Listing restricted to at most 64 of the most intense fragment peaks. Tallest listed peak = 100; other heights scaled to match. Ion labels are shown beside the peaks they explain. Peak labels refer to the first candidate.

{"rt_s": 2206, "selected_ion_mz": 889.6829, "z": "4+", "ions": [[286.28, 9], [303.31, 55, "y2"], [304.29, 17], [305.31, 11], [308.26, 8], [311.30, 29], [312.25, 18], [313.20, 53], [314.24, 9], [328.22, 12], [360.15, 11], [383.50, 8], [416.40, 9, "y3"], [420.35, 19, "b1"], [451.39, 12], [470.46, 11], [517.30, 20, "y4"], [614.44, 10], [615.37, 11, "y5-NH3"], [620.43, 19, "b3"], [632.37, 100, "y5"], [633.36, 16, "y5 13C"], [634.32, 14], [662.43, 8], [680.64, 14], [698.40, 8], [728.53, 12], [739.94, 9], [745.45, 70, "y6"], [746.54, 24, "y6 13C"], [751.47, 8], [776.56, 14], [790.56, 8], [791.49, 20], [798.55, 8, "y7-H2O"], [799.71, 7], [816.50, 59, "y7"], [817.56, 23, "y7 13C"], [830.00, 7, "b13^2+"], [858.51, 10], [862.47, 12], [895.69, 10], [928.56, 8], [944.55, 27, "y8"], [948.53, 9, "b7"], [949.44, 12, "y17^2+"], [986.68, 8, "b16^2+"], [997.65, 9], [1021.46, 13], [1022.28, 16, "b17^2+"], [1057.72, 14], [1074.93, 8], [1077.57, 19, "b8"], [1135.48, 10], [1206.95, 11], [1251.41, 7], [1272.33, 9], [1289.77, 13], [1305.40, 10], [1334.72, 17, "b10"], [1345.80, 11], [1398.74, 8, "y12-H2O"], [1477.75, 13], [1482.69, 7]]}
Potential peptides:
* (itraq8)-DAEAGEAEEQPRAPSEAPQSEQQALDTLQR	0.99
PTMs: an iTRAQ 8-plex tag on the N-terminus | Elemental formula: C139[13C]7H235N44[15N]O58 | Monoisotopic mass: 3554.7028 Da | Matched intensity: 52% | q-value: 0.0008 | Precursor neutral mass: 3554.702 Da | Residues the ladder does not order: A2-E3, A4-A7, E9-Q10, P11-A13, P14-E16, P18-Q22, Q29-R30

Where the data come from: Material from Rattus rattus was analysed. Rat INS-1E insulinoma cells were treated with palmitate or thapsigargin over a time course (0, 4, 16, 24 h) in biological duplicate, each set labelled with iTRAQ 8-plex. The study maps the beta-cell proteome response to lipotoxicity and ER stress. The sample: material: INS-1E insulinoma cells; strain: INS-1E. Protease for the digest: trypsin. Instrument: LTQ Orbitrap Velos (fragmentation by CID). Fragment m/z values are accurate only to about 0.5.